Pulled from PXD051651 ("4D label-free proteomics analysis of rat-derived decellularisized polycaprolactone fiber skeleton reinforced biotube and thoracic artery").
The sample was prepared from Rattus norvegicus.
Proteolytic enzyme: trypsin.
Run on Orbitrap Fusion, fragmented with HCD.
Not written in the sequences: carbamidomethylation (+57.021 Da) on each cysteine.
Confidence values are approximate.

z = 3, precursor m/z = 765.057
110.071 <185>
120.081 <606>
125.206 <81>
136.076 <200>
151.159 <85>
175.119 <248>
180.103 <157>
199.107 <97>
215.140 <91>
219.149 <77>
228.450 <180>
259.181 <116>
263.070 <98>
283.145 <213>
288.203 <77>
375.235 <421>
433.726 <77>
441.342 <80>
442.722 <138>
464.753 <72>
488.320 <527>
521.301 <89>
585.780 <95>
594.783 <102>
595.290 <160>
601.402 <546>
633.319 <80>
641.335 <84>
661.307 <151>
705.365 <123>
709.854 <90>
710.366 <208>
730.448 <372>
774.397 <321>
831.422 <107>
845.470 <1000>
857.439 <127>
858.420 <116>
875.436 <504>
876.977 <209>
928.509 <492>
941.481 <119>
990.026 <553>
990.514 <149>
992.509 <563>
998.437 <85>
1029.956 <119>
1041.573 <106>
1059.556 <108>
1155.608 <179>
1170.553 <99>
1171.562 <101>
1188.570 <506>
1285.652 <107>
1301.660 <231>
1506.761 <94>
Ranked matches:
1. FYNVHITPSELM[Oxidation]DEIISIR | 99%
Chemical formula: C103H161N25O32S | Calculated monoisotopic mass: 2292.1460 Da | Bonds covered: 12 of 18 | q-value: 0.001 | Peptide ends: one end was not made by the enzyme | Order not shown by the fragments: F1-H5, P8-E10
Ions assigned: y7+ (845.470); imm. F (120.081); y8+ (992.509); y5+ (601.402); y4+ (488.320); b10+ (1188.570); b7+ (875.436); y8-CH4SO+ (928.509); y3+ (375.235); y6+ (730.448); b6+ (774.397); y1+ (175.119); b11+ (1301.660); a2+ (283.145); imm. Y (136.076); imm. H (110.071); b5+ (661.307); b7-H2O+ (857.439); b7-NH3+ (858.420); b10++ (594.783); b10-NH3+ (1171.562); b10-H2O+ (1170.553); internal-M[Oxidation]D (263.070); internal-TP (199.107); b10-H2O++ (585.780); internal-IT (215.140); y12++ (709.854); a5+ (633.319); y2+ (288.203)